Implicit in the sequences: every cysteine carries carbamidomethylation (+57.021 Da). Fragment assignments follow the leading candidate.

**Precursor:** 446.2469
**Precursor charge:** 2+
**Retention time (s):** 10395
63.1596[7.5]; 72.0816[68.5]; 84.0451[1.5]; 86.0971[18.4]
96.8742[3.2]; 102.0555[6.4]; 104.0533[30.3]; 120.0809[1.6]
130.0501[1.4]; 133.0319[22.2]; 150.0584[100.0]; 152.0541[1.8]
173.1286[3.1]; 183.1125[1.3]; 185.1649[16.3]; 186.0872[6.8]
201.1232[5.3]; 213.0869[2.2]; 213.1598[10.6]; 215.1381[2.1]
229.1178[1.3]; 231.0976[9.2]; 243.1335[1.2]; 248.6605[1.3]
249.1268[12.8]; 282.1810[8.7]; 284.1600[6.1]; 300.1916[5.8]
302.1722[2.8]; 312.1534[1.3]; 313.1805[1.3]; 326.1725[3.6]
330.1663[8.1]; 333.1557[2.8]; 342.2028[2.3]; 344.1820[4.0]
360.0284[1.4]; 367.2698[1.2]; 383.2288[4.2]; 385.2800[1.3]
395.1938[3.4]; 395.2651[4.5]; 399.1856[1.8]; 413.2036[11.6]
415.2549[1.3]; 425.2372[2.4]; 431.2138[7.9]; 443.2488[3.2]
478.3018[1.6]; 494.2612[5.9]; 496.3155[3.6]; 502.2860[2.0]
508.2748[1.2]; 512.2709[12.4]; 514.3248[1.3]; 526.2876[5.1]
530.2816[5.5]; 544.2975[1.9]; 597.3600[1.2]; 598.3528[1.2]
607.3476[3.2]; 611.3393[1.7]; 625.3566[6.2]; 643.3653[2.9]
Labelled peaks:
imm V: 72.0816
imm E-H2O: 84.0451
imm L/I: 86.0971
imm E: 102.0555
imm M: 104.0533
y1: 150.0584
internal SI-CO: 173.1286
internal SI-H2O: 183.1125
a2: 185.1649
internal SI: 201.1232
internal TE-H2O: 213.0869
b2: 213.1598
internal IT: 215.1381
internal EV: 229.1178
internal TE: 231.0976
y2: 249.1268
b3-H2O: 282.1810
internal SIT-H2O: 284.1600
b3: 300.1916
internal SIT: 302.1722
internal TEV-H2O: 312.1534
internal ITE-H2O: 326.1725
internal TEV: 330.1663
internal ITE: 344.1820
b4-H2O: 395.2651
internal SITE: 431.2138
internal ITEV: 443.2488
b5-H2O: 496.3155
b5: 514.3248
b6-H2O: 625.3566
b6: 643.3653
Proposed peptide: IVSITEVM (very likely, 95%)
Elemental formula: C39H70N8O13S
Mass error: +1.1 ppm
Matched intensity: 74%
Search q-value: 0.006
Neutral mass: 890.479 Da
Order not shown by the fragments: I1-V2, I4-T5

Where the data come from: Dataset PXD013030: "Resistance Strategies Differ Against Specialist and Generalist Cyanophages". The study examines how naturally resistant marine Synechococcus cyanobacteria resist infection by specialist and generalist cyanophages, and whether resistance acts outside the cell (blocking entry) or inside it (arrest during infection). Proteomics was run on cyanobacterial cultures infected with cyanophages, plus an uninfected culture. Peptides were produced with trypsin as the protease. Instrument: Q Exactive (fragmentation by HCD).